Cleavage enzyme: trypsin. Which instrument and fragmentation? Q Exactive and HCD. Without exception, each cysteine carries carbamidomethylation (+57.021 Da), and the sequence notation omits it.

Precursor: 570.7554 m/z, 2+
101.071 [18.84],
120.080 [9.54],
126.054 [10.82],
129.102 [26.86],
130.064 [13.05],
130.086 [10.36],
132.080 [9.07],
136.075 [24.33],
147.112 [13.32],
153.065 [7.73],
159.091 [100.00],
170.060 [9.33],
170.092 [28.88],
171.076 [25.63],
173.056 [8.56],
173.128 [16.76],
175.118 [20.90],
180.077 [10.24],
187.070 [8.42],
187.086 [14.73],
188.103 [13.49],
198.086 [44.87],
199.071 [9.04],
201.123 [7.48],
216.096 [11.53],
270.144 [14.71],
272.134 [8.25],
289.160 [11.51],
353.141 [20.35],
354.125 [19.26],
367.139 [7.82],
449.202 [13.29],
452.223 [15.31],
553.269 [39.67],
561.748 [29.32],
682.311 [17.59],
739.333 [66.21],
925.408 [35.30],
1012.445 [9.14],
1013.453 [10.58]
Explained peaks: a1+ at 101.071, Imm-Y at 136.075, Imm-W at 159.091, y1+ at 175.118, GE internal at 187.070, a2+ at 188.103, b2-H2O+ at 198.086, b2-NH3+ at 199.071, b2+ at 216.096, y2-NH3+ at 272.134, y2+ at 289.160, y3+ at 452.223, y4+ at 553.269, precursor-H2O++ at 561.748, y5+ at 682.311, y6+ at 739.333, y7+ at 925.408, y8+ at 1012.445, y8+ iso1 at 1013.453
Hits:
  QSWGETYNR, probability 99%
Modifications: none
Precursor error: -2.9 ppm
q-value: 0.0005
Stretches of unproven order: none